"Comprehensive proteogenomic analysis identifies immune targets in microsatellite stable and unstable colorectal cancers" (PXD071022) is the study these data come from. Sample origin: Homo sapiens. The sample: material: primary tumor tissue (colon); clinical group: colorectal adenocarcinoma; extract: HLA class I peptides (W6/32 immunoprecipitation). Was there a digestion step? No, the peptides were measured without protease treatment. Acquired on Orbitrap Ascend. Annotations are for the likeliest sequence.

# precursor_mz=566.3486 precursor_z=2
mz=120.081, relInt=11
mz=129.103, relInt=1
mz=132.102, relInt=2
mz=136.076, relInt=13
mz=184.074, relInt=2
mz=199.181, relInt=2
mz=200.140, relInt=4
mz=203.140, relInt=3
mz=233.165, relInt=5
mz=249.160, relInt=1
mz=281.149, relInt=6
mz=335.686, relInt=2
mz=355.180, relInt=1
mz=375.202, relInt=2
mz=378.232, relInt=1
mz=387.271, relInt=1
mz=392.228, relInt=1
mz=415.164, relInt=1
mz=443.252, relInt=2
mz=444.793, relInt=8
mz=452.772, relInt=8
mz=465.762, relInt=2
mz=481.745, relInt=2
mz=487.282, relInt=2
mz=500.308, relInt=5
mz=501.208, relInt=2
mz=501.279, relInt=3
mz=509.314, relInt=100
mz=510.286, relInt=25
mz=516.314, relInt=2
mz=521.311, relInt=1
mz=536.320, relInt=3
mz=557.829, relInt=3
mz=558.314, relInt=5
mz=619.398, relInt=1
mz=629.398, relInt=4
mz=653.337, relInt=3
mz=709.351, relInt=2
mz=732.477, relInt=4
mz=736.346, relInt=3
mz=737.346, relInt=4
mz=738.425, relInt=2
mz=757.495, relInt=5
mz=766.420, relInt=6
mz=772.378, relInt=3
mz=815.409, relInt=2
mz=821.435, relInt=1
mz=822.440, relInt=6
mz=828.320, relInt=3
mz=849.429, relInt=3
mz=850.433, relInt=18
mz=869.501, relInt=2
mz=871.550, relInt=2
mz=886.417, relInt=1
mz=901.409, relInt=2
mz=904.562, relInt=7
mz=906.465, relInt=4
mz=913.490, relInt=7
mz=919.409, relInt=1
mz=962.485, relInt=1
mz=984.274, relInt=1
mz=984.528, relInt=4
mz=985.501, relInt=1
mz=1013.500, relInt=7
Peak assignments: {"132.102": "y1 +L", "387.271": "y3 +VR", "516.314": "y4 +E", "629.398": "y5 +L", "757.495": "y6 +K", "904.562": "y7 +F", "375.202": "b3 +NLF", "200.140": "a2", "557.829": "prec-17^2", "120.081": "imm. F"}
Ranked matches: {"NLFKLEVRL": "90%"}
Formula: C53H90N14O13
Cleavages seen: 6 of 8
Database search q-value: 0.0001
Protein match: Beta-glucuronidase (GUSB, P08236)
Taxon: Homo sapiens
Observed mass: 1130.683 Da
Order taken from the database: N1-L2, V7-R8